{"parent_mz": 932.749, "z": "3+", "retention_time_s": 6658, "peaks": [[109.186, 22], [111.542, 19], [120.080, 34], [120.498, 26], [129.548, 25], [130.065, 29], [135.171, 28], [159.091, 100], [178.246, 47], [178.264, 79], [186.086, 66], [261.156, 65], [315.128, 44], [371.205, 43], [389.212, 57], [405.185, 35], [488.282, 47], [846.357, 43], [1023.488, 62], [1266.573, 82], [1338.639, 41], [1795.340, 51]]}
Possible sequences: {"NAENWSSNLQEWANEFQEMVQNK": "90%"}
Chemical formula: C120H174N34O42S
Theoretical neutral mass: 2795.2246 Da
Share of listed intensity explained: 57%
Fragment matches:
120.080 → imm F
159.091 → imm W
186.086 → b2
261.156 → y2
315.128 → b3
371.205 → y3-H2O
389.212 → y3
488.282 → y4
1023.488 → y8
1266.573 → y10

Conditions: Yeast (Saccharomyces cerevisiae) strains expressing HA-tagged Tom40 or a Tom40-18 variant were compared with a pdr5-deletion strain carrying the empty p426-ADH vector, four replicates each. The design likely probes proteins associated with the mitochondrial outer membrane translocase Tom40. The sample: organism: Saccharomyces cerevisiae. Peptides were generated by digestion with trypsin. Fragmentation | HCD.